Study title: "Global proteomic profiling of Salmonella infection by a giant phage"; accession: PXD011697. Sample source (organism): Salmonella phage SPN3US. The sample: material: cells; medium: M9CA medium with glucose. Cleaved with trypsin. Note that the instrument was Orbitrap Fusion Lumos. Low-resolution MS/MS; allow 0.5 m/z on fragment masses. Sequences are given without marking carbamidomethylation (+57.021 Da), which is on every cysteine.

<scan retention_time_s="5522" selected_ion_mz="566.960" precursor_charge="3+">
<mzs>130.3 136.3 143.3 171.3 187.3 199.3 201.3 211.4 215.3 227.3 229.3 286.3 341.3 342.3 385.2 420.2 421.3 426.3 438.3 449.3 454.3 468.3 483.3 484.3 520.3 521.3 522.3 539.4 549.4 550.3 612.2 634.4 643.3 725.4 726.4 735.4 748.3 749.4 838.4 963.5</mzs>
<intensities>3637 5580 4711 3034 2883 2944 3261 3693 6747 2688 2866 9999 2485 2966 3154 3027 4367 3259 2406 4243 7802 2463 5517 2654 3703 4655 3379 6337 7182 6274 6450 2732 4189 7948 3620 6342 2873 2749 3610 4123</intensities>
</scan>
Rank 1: (+26)-MGAYAIDLLLEGHGGR (probable)
Cleavages seen: 10 of 15
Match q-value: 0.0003
Measured neutral mass: 1697.858 Da
Peak assignments:
286.3 → b3
725.4 → y7
215.3 → b2
612.2 → y6
136.3 → imm(Y)
483.3 → y5
449.3 → b4
520.3 → b5
130.3 → a1
726.4 → y7 isotope
838.4 → y8
426.3 → y4
420.2 → y8^2+
187.3 → a2
748.3 → b7